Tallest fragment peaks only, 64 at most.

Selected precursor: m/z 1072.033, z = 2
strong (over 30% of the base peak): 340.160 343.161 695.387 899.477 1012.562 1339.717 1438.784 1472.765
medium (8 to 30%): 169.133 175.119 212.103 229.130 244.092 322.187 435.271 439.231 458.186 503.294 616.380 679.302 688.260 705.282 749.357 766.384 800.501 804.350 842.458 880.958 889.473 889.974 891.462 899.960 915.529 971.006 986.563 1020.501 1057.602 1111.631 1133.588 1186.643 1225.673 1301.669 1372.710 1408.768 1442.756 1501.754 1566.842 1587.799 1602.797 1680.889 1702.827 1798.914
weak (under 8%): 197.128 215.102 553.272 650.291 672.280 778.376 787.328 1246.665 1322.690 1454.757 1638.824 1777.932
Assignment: ADASPVTEADEAADALISAGLR, probability 99%
Calculated monoisotopic mass: 2142.0441 Da
Explained intensity: 20%
Bond coverage: 13 of 21
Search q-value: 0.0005
From protein: 3'(2'),5'-bisphosphate nucleotidase CysQ (cysQ, A1B4E7)
Protein positions: 36-57
Organism: Paracoccus denitrificans
Precursor neutral mass: 2142.051 Da
Explained peaks: y1 at 175.12 | y5 at 503.29 | y6 at 616.38 | y8 at 800.50 | y18-NH3++ at 891.46 | y18++ at 899.96 | y9 at 915.53 | y10 at 986.56 | y11 at 1057.60 | y12 at 1186.64 | y13 at 1301.67 | y14 at 1372.71 | y15 at 1501.75 | y16 at 1602.80 | y18 at 1798.91
Another precursor seems to contribute: SDYPNQVNNVLGFPYLFR [z=2] - y2 at 322.19 | y3 at 435.27 | y5 at 695.39 | b6 at 705.28 | b7 at 804.35 | y6 at 842.46 | y7 at 899.48 | y8 at 1012.56 | y9 at 1111.63 | y10 at 1225.67 | y11 at 1339.72 | y12 at 1438.78 | y13 at 1566.84 | y14 at 1680.89 | y15 at 1777.93

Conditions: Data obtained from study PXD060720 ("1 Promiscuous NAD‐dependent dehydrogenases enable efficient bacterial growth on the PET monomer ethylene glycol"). The material is from Paracoccus denitrificans SD1. The sample: material: cells. The protease here was trypsin. Measured on Orbitrap Exploris 480 (HCD).